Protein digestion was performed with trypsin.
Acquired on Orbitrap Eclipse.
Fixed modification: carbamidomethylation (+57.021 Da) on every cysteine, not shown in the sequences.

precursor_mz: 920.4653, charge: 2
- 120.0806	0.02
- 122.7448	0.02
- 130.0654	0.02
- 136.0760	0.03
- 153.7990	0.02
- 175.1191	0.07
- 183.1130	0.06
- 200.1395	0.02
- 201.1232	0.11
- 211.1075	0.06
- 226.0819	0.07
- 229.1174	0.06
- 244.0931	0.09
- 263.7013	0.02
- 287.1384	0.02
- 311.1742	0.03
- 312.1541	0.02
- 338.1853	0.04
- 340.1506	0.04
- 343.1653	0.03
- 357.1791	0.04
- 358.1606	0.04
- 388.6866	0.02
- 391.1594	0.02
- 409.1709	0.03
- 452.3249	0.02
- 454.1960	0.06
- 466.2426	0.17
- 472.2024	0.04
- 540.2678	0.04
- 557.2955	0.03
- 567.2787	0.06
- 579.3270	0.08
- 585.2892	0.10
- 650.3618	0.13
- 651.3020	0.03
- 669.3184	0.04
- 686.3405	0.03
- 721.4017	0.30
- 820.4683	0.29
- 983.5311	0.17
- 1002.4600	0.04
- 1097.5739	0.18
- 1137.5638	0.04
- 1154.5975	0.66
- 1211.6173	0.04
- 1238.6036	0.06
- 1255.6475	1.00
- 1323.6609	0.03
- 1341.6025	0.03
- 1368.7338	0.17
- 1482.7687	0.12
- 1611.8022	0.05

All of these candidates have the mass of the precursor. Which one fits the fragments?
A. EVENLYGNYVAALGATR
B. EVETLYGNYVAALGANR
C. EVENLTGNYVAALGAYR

C
Matching b and y ions: 9 for A, 5 for B and 19 for C.

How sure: 99%
Peak annotations: 175.1191 y1 | 338.1853 y2 | 466.2426 y4 | 579.3270 y5 | 650.3618 y6 | 721.4017 y7 | 820.4683 y8 | 983.5311 y9 | 1097.5739 y10 | 1154.5975 y11 | 1255.6475 y12 | 1368.7338 y13 | 1482.7687 y14 | 1611.8022 y15 | 229.1174 b2 | 358.1606 b3 | 472.2024 b4 | 585.2892 b5 | 686.3405 b6 | 1137.5638 y11-NH3 | 1238.6036 y12-NH3 | 211.1075 b2-H2O | 340.1506 b3-H2O | 454.1960 b4-H2O | 567.2787 b5-H2O | 669.3184 b6-NH3 | 1002.4600 b9-H2O | 201.1232 a2 | 557.2955 a5 | 226.0819 EN-H2O internal | 244.0931 EN internal | 357.1791 ENL internal | 136.0760 Y immonium